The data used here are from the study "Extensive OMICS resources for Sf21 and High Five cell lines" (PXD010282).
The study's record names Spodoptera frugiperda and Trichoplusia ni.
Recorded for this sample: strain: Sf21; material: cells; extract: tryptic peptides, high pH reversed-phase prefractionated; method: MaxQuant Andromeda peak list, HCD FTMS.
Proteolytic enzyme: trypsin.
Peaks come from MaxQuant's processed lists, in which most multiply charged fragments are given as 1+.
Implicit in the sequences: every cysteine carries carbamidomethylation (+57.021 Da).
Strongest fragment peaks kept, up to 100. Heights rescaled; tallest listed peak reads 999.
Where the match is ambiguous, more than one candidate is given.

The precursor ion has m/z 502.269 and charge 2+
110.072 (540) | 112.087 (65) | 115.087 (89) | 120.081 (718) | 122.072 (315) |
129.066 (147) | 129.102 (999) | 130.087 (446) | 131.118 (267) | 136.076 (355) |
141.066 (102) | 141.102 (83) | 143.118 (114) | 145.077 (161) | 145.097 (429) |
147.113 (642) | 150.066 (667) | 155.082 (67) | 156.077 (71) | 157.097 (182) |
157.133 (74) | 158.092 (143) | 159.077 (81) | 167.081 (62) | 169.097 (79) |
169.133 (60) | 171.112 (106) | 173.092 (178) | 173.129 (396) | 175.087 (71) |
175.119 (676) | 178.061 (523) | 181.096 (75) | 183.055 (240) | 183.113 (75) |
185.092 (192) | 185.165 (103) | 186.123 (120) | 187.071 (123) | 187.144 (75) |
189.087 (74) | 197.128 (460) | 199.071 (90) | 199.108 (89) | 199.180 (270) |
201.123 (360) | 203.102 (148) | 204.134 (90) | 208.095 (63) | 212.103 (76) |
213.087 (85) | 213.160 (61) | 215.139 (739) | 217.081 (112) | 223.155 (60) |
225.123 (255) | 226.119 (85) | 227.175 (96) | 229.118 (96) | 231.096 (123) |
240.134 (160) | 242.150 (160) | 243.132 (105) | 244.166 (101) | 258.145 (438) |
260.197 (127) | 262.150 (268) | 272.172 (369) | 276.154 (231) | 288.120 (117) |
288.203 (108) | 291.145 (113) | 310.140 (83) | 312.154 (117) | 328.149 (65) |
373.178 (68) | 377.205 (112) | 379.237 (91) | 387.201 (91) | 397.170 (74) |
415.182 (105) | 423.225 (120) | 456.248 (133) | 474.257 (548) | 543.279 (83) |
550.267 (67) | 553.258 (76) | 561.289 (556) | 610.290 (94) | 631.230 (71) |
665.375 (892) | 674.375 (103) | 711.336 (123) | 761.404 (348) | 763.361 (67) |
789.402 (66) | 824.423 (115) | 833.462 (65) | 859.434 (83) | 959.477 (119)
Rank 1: ELSLSPTEK (99%)
Modifications: none
Formula: C43H74N10O17
Intensity explained: 31%
Backbone bonds with an ion: 7 of 8
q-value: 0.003
Residues whose order the peaks leave open: E1-L2
Labelled peaks:
129.102: y1-H2O
130.087: y1-NH3
147.113: y1
215.139: a2
225.123: b2-H2O
229.118: y4-NH3^2
243.132: b2
258.145: y2-H2O
276.154: y2
310.140: int(PTE-H2O)
312.154: b3-H2O
328.149: int(PTE)
377.205: y3
415.182: int(SPTE)
456.248: y4-H2O
474.257: y4
543.279: y5-H2O
561.289: y5
674.375: y6
761.404: y7